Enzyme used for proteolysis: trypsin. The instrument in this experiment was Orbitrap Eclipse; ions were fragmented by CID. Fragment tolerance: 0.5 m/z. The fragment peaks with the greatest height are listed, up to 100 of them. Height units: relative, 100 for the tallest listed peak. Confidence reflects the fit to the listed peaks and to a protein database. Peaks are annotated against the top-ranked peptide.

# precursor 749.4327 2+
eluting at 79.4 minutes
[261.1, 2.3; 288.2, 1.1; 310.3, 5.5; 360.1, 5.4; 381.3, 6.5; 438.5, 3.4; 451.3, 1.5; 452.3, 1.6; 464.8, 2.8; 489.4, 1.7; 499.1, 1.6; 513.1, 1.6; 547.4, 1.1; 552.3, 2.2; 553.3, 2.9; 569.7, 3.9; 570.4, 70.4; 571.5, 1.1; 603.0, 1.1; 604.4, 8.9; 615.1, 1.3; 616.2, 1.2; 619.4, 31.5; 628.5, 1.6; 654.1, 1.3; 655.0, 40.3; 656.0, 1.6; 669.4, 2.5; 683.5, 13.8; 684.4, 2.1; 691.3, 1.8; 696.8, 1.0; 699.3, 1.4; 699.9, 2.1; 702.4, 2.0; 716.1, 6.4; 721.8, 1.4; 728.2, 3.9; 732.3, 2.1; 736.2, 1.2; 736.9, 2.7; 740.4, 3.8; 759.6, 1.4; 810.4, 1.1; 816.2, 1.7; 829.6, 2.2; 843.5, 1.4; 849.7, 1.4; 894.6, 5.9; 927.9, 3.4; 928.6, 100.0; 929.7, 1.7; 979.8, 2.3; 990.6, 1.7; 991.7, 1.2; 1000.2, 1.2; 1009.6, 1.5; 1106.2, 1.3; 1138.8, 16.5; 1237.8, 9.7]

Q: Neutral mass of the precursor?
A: Mass (neutral) 1496.851 Da, computed as (m/z − 1.00728) × 2.

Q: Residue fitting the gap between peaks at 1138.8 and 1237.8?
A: gap=99.0; residue=valine (V); residue mass=99.1

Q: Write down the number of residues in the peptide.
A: Peptide length = 12 residues.

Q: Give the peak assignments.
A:
261.1: y_3 +AGN
360.1: y_4 +V
570.4: y_6 +PI
669.4: y_7 +V
894.6: y_9 +PQ
604.4: b_3 +(+304.21)-ALD
829.6: b_5 +PQ
928.6: b_6 +V
1138.8: b_8 +PI
1237.8: b_9 +V
552.3: y_6-H2O
553.3: y_6-NH3
683.5: b_4-H2O
740.4: p-H2O++
571.5: y_6 isotope
684.4: b_4-H2O isotope
929.7: b_6 isotope

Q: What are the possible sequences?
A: (+304.21)-ALDPQVPIVAGN (highly likely, 95%)